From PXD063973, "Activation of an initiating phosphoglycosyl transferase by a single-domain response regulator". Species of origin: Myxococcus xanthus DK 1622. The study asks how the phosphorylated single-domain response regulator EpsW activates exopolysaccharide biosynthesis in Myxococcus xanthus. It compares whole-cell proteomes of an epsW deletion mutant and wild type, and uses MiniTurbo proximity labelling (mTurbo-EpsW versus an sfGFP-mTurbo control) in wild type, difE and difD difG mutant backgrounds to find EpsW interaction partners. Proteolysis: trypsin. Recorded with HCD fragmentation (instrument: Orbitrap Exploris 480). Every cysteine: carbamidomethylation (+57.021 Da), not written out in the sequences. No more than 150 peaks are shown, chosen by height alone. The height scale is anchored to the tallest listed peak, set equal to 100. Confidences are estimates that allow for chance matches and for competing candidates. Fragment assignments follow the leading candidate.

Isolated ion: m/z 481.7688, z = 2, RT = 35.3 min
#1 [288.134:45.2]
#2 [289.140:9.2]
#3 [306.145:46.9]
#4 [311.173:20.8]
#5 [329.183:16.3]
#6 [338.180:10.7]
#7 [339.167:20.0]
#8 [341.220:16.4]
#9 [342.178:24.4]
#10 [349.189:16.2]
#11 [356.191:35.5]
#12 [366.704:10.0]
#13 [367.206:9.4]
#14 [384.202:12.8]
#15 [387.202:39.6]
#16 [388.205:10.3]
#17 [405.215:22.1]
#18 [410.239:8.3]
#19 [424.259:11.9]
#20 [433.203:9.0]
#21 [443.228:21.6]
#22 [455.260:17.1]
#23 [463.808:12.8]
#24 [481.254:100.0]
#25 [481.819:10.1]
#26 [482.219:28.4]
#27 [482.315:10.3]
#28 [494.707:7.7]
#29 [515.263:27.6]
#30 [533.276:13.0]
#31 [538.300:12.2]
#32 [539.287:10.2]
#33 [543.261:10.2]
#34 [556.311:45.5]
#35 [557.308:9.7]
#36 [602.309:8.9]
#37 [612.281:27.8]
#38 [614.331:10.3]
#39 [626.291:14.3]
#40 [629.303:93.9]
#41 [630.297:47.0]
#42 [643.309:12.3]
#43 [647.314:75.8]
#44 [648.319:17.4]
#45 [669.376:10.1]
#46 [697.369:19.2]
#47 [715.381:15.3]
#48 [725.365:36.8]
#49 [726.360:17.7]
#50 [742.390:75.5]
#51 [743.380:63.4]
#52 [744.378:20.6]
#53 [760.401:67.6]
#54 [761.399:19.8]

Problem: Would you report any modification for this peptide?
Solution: No, there is none to report.

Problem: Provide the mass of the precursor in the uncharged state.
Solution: With 1.00728 as the proton mass, (m/z − 1.00728) × 2 = 961.523 Da.

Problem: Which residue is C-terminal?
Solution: Alanine, symbol A.

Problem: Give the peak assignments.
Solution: 288.134 (b3-H2O) | 289.140 (b3-H2O iso1) | 306.145 (b3) | 311.173 (internal TVQ-H2O) | 329.183 (internal TVQ) | 341.220 (internal NLL) | 342.178 (internal VQN) | 356.191 (internal QNL) | 387.202 (b4-H2O) | 388.205 (b4-H2O iso1) | 405.215 (b4) | 443.228 (internal TVQN) | 455.260 (internal VQNL) | 515.263 (b5-H2O) | 533.276 (b5) | 629.303 (b6-H2O) | 630.297 (b6-NH3) | 647.314 (b6) | 648.319 (b6 iso1) | 742.390 (b7-H2O) | 743.380 (b7-NH3) | 744.378 (b7-NH3 iso1) | 760.401 (b7) | 761.399 (b7 iso1)

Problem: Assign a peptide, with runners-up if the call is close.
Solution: GFTVQNLLA [strong]